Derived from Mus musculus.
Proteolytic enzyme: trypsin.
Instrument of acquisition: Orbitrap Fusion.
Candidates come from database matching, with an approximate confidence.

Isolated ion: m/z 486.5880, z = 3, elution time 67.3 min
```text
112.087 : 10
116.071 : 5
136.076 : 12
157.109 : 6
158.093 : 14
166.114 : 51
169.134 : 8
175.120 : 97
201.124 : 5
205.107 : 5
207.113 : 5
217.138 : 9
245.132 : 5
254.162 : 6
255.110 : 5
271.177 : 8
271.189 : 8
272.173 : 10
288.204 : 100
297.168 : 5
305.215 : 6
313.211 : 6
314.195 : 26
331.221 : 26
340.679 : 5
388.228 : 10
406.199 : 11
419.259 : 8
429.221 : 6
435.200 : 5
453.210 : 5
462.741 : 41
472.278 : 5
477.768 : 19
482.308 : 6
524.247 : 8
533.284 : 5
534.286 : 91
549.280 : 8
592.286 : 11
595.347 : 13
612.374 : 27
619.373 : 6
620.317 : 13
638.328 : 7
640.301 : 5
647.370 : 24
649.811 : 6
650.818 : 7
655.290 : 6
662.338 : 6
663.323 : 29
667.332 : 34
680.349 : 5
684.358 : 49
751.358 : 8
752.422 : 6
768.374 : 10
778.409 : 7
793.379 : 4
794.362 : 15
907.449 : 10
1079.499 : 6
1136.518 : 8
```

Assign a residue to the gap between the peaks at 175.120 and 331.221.
The spacing of 156.101 matches arginine (R), whose residue mass is 156.101.

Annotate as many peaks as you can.
175.12  y1 +R
331.22  y2 +R
166.11  y2²⁺
680.35  y5 +AYD
340.68  y5²⁺
406.20  y6²⁺ +M
462.74  y7²⁺ +L
419.26  b2 +[TMTpro]-GG
534.29  b3 +D
647.37  b4 +L
778.41  b5 +M
157.11  y1-H2O
158.09  y1-NH3
313.21  y2-H2O
314.20  y2-NH3
429.22  y3-NH3
592.29  y4-NH3
662.34  y5-H2O
663.32  y5-NH3
793.38  y6-H2O
794.36  y6-NH3
907.45  y7-NH3
1079.50  y9-NH3
619.37  a4
217.14  int LM-CO
245.13  int LM
435.20  int YDR
112.09  imm. R-NH3
136.08  imm. Y
305.22  tag ion

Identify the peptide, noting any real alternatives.
[TMTpro]-GGDLMAYDRR
ID confidence: 99%